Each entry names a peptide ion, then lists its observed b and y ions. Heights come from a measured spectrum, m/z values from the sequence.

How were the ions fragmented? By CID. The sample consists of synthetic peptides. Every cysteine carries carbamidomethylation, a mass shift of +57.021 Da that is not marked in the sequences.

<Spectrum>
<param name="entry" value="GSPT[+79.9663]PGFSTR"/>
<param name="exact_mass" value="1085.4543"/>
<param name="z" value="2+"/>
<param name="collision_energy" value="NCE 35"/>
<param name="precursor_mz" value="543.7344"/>
<productMz>471.708 664.341 515.224 423.128 363.199 276.167 520.180 567.289 811.302 942.408 175.119 510.267 845.355</productMz>
<I>999 140 110 80 40 20 20 20 20 20 10 10 10</I>
<annotation>"y8++" "y6" "y9++" "b4" "y3" "y2" "b5" "y5" "b8" "y8" "y1" "y4" "y7"</annotation>
</Spectrum>

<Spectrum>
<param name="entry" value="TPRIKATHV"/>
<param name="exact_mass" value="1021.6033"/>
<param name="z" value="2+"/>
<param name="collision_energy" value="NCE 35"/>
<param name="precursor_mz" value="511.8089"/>
<productMz>453.269 255.145 768.473 596.388 427.230 667.425 356.193 412.759 468.293 668.409 355.209 461.285 555.325</productMz>
<I>999 90 90 50 40 40 30 30 30 30 20 20 10</I>
<annotation>"b8++" "y2" "b7" "b5" "y4" "b6" "y3" "y7++" "b4" "y6" "b3" "y8++" "y5"</annotation>
</Spectrum>

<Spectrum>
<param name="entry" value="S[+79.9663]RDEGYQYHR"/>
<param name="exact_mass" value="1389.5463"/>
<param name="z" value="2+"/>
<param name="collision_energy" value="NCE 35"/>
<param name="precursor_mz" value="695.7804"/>
<productMz>612.281 952.427 1216.442 823.385 568.176 439.134 603.300 534.231 766.363 1067.454 324.107 608.725 475.241 540.195 394.634 312.178 788.261 625.198 916.320 1079.383 476.717 313.103</productMz>
<I>999 699 320 310 280 250 230 200 200 160 150 150 130 130 120 100 100 90 90 80 50 30</I>
<annotation>"y9++" "y7" "b9" "y6" "b4" "b3" "y4" "y8++" "y5" "y8" "b2" "b9++" "y3" "b8++" "b6++" "y2" "b6" "b5" "b7" "b8" "y7++" "b5++"</annotation>
</Spectrum>